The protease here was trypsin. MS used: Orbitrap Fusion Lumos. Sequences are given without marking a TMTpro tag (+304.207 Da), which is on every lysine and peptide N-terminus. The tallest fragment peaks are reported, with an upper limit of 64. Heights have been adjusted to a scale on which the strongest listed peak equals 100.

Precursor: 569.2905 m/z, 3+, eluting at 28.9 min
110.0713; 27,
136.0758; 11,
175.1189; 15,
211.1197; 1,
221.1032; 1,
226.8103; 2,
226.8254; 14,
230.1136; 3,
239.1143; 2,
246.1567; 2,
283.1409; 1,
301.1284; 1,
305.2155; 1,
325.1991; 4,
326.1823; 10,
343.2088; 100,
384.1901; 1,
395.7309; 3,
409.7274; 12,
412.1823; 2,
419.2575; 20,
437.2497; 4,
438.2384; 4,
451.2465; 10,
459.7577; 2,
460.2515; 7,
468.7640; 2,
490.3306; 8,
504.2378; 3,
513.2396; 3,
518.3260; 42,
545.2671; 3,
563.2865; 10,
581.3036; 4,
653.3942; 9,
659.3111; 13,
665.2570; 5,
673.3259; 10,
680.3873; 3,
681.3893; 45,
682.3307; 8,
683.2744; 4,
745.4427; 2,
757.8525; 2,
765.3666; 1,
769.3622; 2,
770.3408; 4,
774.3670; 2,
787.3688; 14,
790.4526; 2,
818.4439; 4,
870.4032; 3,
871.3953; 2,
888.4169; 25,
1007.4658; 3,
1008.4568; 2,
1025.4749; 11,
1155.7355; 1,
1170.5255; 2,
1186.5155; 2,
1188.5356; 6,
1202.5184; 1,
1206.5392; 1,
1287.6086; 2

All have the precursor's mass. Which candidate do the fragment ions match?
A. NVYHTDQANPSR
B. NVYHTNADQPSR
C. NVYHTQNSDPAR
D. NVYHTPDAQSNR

C (NVYHTQNSDPAR). Count the b and y ions that match: 13 for A, 14 for B, 19 for C and 13 for D.

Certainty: 0.99
Fragment ions:
175.1189,y1 +R
246.1567,y2 +A
343.2088,y3 +P
545.2671,y5 +SD
659.3111,y6 +N
787.3688,y7 +Q
888.4169,y8 +T
1025.4749,y9 +H
513.2396,y9^2
1188.5356,y10 +Y
1287.6086,y11 +V
419.2575,b1 +N
518.3260,b2 +V
681.3893,b3 +Y
818.4439,b4 +H
409.7274,b4^2
460.2515,b5^2 +T
581.3036,b7^2 +QN
682.3307,b9^2 +SD
325.1991,y3-H2O
326.1823,y3-NH3
769.3622,y7-H2O
770.3408,y7-NH3
870.4032,y8-H2O
871.3953,y8-NH3
1007.4658,y9-H2O
1008.4568,y9-NH3
504.2378,y9-H2O^2
1170.5255,y10-H2O
451.2465,b5-H2O^2
673.3259,b9-H2O^2
490.3306,a2
653.3942,a3
790.4526,a4
563.2865,prec-H2O^3
211.1197,int(HT-CO)
221.1032,int(HT-H2O)
230.1136,int(TQ)
239.1143,int(HT)
301.1284,int(YH)
110.0713,Imm-H
136.0758,Imm-Y
305.2155,intact tag